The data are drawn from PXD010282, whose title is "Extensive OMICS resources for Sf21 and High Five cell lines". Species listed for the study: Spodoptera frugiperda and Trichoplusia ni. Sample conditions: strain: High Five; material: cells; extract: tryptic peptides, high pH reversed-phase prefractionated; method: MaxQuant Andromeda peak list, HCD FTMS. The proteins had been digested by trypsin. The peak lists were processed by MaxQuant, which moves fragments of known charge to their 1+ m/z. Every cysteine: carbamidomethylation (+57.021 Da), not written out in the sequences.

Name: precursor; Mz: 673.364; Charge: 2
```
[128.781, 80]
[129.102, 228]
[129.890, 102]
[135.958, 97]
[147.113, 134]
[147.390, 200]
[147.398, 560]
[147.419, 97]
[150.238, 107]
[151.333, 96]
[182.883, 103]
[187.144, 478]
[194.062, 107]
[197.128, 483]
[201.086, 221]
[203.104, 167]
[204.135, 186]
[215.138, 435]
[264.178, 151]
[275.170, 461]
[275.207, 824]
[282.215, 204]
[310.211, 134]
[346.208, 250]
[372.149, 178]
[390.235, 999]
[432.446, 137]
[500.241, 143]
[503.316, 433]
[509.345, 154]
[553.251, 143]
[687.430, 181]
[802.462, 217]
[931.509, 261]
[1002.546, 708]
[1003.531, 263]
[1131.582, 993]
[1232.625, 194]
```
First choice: LTEAEDAIIN(deam)KK [firm, 98%]
Formula: C58H100N14O22; Intensity explained: 62%; Bonds covered: 10 of 11; Observed mass: 1344.713 Da
Interpreted peaks:
y1: 147.11
y2: 275.21
y3: 390.24
y4: 503.32
y6: 687.43
y7: 802.46
y8: 931.51
y9: 1002.55
y10: 1131.58
y11: 1232.63
b2: 215.14
y1-H2O: 129.10
b2-H2O: 197.13
a2: 187.14
int EA: 201.09